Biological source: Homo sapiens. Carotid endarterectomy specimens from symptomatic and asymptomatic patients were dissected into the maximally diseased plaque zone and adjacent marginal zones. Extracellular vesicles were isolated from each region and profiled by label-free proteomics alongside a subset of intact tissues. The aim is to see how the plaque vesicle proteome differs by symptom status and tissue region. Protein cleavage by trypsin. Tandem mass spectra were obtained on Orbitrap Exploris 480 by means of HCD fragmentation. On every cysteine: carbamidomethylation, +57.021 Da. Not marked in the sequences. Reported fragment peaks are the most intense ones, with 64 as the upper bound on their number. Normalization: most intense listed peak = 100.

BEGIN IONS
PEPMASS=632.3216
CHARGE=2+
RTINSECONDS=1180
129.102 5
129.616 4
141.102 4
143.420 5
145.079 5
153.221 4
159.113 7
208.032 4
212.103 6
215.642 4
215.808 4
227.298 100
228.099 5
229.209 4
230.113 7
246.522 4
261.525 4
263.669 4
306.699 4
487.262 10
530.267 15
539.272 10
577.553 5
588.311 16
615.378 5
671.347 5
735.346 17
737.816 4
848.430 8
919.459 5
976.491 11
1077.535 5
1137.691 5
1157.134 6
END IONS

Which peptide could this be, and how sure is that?
VSTGALM(+15.99)TPNTR
Posterior probability: 99%
Runners-up: none close

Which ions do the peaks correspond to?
{"487.262": "y4+", "588.311": "y5+ +T", "735.346": "y6+ +M(+15.99)", "848.430": "y7+ +L", "919.459": "y8+ +A", "976.491": "y9+ +G", "1077.535": "y10+ +T", "539.272": "y10++", "671.347": "y6-CH4SO+", "530.267": "y10-H2O++", "159.113": "a2+", "212.103": "int(TGA-H2O)", "230.113": "int(TGA)"}

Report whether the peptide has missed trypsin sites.
None were missed.

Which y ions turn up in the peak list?
y4, y5, y6, y7, y8, y9 and y10.

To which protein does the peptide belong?
Matrix-remodeling-associated protein 5 (MXRA5, Q9NR99), residues 1890 to 1901.

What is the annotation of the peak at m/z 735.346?
m/z: 735.346 | Ion: y6+ | Description: the last 6 residues (MTPNTR), charge 1+